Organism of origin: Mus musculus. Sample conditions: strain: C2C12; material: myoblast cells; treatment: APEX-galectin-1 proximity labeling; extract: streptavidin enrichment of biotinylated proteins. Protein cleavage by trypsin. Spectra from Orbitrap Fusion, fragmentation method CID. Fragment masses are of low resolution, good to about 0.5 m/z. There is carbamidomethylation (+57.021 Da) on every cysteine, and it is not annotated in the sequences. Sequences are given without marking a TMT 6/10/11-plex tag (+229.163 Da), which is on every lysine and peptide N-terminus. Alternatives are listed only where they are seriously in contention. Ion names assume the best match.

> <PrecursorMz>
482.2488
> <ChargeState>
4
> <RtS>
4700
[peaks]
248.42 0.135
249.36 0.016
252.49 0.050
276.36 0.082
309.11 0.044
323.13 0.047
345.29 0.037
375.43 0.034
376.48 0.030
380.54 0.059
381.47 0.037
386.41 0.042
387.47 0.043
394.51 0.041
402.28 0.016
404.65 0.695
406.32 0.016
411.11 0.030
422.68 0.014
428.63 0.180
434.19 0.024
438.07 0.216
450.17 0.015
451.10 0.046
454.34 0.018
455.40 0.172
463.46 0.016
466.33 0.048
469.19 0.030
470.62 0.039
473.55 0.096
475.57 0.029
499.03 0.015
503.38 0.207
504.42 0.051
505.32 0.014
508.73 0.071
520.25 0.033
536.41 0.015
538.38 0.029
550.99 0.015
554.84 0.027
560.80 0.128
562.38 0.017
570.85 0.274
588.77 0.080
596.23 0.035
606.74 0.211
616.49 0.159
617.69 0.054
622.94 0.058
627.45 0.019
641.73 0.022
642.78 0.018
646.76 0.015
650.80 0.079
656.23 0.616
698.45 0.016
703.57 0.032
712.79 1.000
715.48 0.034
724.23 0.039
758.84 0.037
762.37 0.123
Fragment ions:
276.36 → y2
404.65 → y3
503.38 → y4
616.49 → y5
606.74 → b8++
656.23 → b9++
712.79 → b10++
762.37 → b11++
504.42 → y4 isotope
Proposed peptides: {"YSFCTDHAVLVQTR": "confident, 99%"}
Calculated monoisotopic mass: 1924.9668 Da
Precursor mass error: -0.4 ppm
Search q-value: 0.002
Protein: Fibronectin (Fn1, P11276)
Species: Mus musculus
Neutral mass: 1924.966 Da
Order not fixed by the main ion series: Y1-A8, T13-R14